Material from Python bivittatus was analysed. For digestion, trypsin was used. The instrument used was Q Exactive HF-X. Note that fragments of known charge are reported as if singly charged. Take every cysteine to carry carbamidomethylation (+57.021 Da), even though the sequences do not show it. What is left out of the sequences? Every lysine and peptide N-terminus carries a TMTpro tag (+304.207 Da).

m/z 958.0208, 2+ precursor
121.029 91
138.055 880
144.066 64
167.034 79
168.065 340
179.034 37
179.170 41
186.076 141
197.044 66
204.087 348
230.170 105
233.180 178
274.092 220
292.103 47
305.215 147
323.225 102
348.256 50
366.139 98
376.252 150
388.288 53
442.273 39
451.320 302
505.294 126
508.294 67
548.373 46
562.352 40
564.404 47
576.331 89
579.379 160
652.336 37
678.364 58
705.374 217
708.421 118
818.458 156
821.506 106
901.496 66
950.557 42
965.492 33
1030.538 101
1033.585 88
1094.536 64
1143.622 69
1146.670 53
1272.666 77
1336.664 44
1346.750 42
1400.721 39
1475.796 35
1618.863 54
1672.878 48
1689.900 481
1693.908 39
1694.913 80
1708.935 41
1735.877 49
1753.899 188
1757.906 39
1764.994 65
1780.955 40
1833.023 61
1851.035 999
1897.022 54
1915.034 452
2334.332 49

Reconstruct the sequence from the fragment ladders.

The precursor ion at m/z 958.0208 carries charge 2+, so its neutral mass is 1914.027 Da.

y series | from C-terminus | start H2O + H+ (19.018):
y1 451.320: +432.302 = K(+304.21)
y2 579.379: +128.059 = Q
y3 708.421: +129.042 = E
y4 821.506: +113.085 = L/I
y5 950.557: +129.051 = E
Mass difference, last y ion to MH+: 964.48 = residues not identified by this step

The b-ion series, read from the N-terminus, with a start of 1.007 (one proton):
b1 376.252: +375.245 = A with the terminal +304.21
b2 505.294: +129.042 = E
b3 576.331: +71.037 = A
b4 705.374: +129.043 = E
b5 818.458: +113.084 = L/I
b6 965.492: +147.034 = M(+15.99)
b7 1094.536: +129.044 = E
b9 1336.664: +242.128 = possibly E + L/I (order not shown)
Last b ion to MH+ minus water: 560.36 = possibly K(+304.21) + Q (order not shown)

AEAELM(ox)ELEQK is the matched peptide, and its calculated mass is 1914.027 Da. These steps cannot tell L from I.

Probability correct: 99%
Fragment annotation: parent at 1915.034 | y1 at 451.320 | b4 at 705.374 | y2 at 579.379 | b5 at 818.458 | b1 at 376.252 | tag ion at 305.215 | b2 at 505.294 | y3 at 708.421 | y4 at 821.506 | b7-CH4SO at 1030.538 | b3 at 576.331 | y6-CH4SO at 1033.585 | b9-CH4SO at 1272.666 | b8-CH4SO at 1143.622 | b6-CH4SO at 901.496 | b7 at 1094.536 | y7-CH4SO at 1146.670 | a1 at 348.256 | b9 at 1336.664 | y5 at 950.557 | y9-CH4SO at 1346.750 | y2-NH3 at 562.352 | b10-CH4SO at 1400.721 | y10-CH4SO at 1475.796 | b6 at 965.492